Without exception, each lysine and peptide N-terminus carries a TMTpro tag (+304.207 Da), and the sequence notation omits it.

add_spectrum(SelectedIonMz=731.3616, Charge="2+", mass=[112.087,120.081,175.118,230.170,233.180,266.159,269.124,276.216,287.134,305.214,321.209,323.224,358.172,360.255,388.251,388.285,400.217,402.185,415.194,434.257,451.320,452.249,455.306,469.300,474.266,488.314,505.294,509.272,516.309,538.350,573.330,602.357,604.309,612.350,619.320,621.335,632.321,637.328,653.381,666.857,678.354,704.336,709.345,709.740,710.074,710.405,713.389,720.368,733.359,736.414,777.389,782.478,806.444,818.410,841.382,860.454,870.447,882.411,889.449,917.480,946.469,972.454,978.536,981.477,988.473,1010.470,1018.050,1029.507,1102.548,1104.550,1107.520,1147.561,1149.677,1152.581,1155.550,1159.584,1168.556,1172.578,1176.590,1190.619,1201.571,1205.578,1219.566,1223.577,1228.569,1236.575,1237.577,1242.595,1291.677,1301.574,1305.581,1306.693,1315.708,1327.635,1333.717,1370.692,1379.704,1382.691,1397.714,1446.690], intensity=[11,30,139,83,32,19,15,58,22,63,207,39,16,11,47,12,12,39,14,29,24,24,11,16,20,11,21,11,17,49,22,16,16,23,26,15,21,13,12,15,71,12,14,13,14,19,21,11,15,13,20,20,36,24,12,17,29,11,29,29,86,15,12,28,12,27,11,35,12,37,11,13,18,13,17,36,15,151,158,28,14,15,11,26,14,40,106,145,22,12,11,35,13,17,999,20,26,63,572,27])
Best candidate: M(ox)GAGM(ox)GFGLER - 90%
Mods: oxidation on M1 and oxidation on M5
Elemental formula: C55[13C]7H101N15[15N]2O19S2
Calculated mass: 1460.7077 Da
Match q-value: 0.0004
From protein: Heterogeneous nuclear ribonucleoprotein M (Hnrnpm, Q9D0E1)
Organism: Mus musculus
Observed mass: 1460.709 Da
Fragment annotation: 112.087 imm(R-NH3); 120.081 imm(F); 175.118 y1; 287.134 y2-NH3; 305.214 cleaved tag; 400.217 y3-NH3; 452.249 b1; 474.266 y4; 509.272 b2; 516.309 b3-CH4SO; 573.330 b4-CH4SO; 604.309 y5-NH3; 619.320 b4-H2O; 621.335 y5; 637.328 b4; 678.354 y6; 720.368 b5-CH4SO; 777.389 b6-CH4SO; 818.410 y8-CH4SO; 841.382 b6; 882.411 y8; 889.449 y9-CH4SO; 946.469 y10-CH4SO; 981.477 b8-CH4SO; 1010.470 y10

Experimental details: The sample derives from Mus musculus. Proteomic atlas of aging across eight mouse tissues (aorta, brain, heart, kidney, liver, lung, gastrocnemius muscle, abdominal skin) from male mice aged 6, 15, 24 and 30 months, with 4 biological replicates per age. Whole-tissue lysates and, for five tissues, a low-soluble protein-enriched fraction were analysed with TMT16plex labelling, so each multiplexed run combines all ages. Sample details: strain: C57BL/6J; genotype: wild type; mixed in run: ages 6, 15, 24 and 30 months. Proteins were digested with trypsin. Spectra were acquired on Orbitrap Fusion Lumos.